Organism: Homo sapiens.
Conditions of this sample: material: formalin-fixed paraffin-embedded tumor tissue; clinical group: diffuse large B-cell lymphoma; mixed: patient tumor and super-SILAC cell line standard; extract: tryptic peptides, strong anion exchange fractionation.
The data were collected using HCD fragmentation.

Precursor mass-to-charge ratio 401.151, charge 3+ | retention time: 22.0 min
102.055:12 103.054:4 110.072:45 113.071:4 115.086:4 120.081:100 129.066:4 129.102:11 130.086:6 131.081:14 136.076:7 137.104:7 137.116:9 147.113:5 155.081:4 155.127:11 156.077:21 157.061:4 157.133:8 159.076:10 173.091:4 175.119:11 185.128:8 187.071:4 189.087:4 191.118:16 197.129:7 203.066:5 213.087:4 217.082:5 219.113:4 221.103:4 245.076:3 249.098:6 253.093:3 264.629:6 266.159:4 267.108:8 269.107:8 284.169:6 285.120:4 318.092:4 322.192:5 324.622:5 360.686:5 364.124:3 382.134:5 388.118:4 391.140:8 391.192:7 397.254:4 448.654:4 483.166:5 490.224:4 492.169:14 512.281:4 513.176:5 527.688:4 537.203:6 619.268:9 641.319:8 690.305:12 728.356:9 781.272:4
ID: FASDDEHDEH
Certainty: 99%
PTMs: none | Formula: C49H64N14O22 | Calculated mass: 1200.4320 Da | Share of listed intensity explained: 57% | Source protein: Lupus La protein (SSB, P05455) | Position in protein: 364-373 | Protein's organism: Homo sapiens
Ions assigned:
mz,ion
102.06,E immonium
110.07,H immonium
120.08,F immonium
131.08,int AS-CO
156.08,y1
159.08,int AS
191.12,a2
203.07,int SD
217.08,int DE-CO
219.11,b2
245.08,int DE
253.09,int HD
267.11,y2-H2O
269.11,y4^2+
285.12,y2
318.09,int SDD
324.62,y5-H2O^2+
382.13,y3-H2O
391.14,y6^2+
448.65,y7^2+
483.17,y8-H2O^2+
492.17,y8^2+
527.69,y9^2+
537.20,y4
781.27,y6